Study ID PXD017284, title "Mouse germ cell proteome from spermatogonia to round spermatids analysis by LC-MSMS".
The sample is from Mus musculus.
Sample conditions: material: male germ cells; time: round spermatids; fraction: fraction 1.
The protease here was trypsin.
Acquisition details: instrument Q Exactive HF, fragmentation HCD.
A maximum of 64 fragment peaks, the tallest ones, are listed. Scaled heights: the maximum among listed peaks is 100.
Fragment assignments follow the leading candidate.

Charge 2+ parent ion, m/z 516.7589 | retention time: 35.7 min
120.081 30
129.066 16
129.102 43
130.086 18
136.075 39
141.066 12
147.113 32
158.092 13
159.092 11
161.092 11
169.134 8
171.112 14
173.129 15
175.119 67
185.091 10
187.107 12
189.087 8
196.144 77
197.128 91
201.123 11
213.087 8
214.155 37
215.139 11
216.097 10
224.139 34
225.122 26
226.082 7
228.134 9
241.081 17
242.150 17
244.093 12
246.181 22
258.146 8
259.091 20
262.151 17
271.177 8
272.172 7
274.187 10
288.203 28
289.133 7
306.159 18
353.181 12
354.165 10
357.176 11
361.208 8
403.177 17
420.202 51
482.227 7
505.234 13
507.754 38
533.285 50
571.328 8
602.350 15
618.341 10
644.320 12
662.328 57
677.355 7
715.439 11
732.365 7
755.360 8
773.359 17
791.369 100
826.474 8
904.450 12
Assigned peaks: y1+ +R at 175.119, y2+ +M at 306.159, y3+ +N at 420.202, y4+ +I at 533.285, y5+ +E at 662.328, y6+ +E at 791.369, y7+ +L at 904.450, b2+ +QL at 242.150, y1-NH3+ at 158.092, y2-NH3+ at 289.133, y3-NH3+ at 403.177, y5-H2O+ at 644.320, y6-H2O+ at 773.359, b2-H2O+ at 224.139, b2-NH3+ at 225.122, b3-H2O+ at 353.181, b3-NH3+ at 354.165, b4-H2O+ at 482.227, a2+ at 214.155, parent-H2O++ at 507.754, internal IN at 228.134, internal EE-H2O at 241.081, internal EE at 259.091, internal EIN at 357.176
Sequence: QLEEINMR
How sure: 99%
Modifications: none
Formula: C42H73N13O15S
Calculated mass: 1031.5070 Da
Precursor mass error: -3.6 ppm
Share of listed intensity explained: 48%
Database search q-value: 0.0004
Source protein: Protein AMN1 homolog (Amn1, B8JKV0)
Protein positions: 195-202
Protein's organism: Mus musculus
Measured neutral mass: 1031.503 Da
Order not shown by the fragments: none